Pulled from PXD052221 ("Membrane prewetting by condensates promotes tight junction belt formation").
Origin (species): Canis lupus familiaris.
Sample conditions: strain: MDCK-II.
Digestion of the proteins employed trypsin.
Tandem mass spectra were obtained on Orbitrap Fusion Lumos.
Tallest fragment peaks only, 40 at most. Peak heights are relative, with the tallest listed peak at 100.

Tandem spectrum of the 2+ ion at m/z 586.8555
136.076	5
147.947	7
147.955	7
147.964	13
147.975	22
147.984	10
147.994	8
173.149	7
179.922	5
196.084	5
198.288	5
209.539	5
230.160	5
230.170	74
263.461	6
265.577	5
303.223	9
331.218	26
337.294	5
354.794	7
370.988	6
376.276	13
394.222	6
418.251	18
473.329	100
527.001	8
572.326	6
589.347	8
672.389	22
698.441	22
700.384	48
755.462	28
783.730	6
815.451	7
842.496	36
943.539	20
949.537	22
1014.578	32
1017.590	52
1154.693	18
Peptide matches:
1. [TMT6plex]-TSGPQPK[TMT6plex], probability 99%
Modifications: a TMT 6/10/11-plex tag on the N-terminus and a TMT 6/10/11-plex tag on K7
Molecular formula: C46[13C]8H91N11[15N]2O15
Calculated monoisotopic mass: 1171.6967 Da
Matched intensity: 56%
Taxon: Canis lupus
Neutral mass: 1171.696 Da
Order taken from the database: none
Peak identities:
136.076	5 none
147.947	7 none
147.955	7 none
147.964	13 none
147.975	22 none
147.984	10 none
147.994	8 none
173.149	7 none
179.922	5 none
196.084	5 none
198.288	5 none
209.539	5 none
230.160	5 none
230.170	74 cleaved tag
263.461	6 none
265.577	5 none
303.223	9 a1
331.218	26 b1
337.294	5 none
354.794	7 none
370.988	6 none
376.276	13 y1
394.222	6 none
418.251	18 b2
473.329	100 y2
527.001	8 none
572.326	6 b4
589.347	8 none
672.389	22 a5
698.441	22 y4
700.384	48 b5
755.462	28 y5
783.730	6 none
815.451	7 none
842.496	36 y6
943.539	20 none
949.537	22 none
1014.578	32 none
1017.590	52 none
1154.693	18 none